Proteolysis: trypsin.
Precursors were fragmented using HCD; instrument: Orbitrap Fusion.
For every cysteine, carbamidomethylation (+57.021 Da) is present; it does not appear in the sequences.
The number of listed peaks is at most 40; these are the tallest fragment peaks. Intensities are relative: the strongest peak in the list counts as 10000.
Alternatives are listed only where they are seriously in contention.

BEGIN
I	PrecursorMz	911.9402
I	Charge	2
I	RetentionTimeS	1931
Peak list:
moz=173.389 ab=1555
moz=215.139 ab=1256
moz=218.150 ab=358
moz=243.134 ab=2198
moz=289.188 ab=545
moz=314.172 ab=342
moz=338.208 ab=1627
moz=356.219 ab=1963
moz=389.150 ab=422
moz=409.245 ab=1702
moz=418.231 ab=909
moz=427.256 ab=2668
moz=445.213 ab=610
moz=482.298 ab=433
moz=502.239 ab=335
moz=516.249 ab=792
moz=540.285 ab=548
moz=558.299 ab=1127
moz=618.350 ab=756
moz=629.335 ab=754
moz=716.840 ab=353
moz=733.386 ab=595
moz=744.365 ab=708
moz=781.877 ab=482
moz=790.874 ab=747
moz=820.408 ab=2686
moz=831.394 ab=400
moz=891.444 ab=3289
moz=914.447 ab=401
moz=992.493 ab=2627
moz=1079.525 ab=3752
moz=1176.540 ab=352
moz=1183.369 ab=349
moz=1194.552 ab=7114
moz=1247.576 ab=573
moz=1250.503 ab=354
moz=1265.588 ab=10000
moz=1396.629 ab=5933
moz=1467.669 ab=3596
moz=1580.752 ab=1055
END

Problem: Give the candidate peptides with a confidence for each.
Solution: EILAMADSTASN(deam)TVEAAK
Est. probability: 0.99

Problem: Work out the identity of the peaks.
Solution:
  215.139 a2
  218.150 y2
  243.134 b2
  289.188 y3
  338.208 b3-H2O
  356.219 b3
  389.150 AMAD internal
  409.245 b4-H2O
  418.231 y4
  427.256 b4
  540.285 b5-H2O
  558.299 b5
  618.350 y6
  629.335 b6
  744.365 b7
  781.877 y16-H2O++
  790.874 y16++
  820.408 y8
  831.394 b8
  891.444 y9
  992.493 y10
  1079.525 y11
  1176.540 y12-H2O
  1194.552 y12
  1247.576 y13-H2O
  1265.588 y13
  1396.629 y14
  1467.669 y15
  1580.752 y16

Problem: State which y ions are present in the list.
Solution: y2, y3, y4, y6, y8, y9, y10, y11, y12, y13, y14, y15 and y16.

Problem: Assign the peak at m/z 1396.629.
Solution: m/z 1396.629, ion y14, the last 14 residues (MADSTASNTVEAAK), charge 1+.

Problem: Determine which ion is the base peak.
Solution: For m/z 1265.588, the assignment is y13: the last 13 residues (ADSTASNTVEAAK), charge 1+.